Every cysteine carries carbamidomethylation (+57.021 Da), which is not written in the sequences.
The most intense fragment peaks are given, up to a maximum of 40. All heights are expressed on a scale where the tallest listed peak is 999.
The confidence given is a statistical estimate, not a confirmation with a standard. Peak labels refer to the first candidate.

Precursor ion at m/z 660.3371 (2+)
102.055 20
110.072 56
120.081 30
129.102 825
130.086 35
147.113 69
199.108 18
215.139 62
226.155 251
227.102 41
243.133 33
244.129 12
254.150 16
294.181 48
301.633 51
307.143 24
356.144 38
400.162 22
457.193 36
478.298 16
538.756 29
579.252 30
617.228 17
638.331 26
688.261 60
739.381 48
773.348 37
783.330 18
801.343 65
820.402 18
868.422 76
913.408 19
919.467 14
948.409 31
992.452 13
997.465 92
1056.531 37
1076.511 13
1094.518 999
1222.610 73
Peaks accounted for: {"y9": 1094.518, "y1-H2O": 129.102, "b2": 226.155, "y8": 997.465, "y7": 868.422, "y10": 1222.610, "y1": 147.113, "int. PEETCA": 688.261, "y6": 739.381, "y2": 294.181, "int. PE": 227.102, "int. PEE": 356.144, "int. PEET": 457.193, "y1-NH3": 130.086, "Imm-F": 120.081, "y9-H2O^2": 538.756, "y5": 638.331, "Imm-E": 102.055, "b8": 913.408, "int. PE-CO": 199.108, "y4": 478.298, "y9-H2O": 1076.511}
Suggested sequence: PKPEETCALFK 0.99
Modifications: only the fixed ones; Formula: C59H94N14O18S; Calculated mass: 1318.6591 Da

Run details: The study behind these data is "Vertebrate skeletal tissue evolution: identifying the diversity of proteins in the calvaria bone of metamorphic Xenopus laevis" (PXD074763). The origin of the sample is Xenopus laevis. Experimental condition: material: calvaria bone (frontoparietal); time: stage NF60 (metamorphic tadpole). The sample was digested using trypsin. Which instrument? Q Exactive HF-X. Where isotope peaks gave a fragment's charge, it was converted to its singly charged m/z.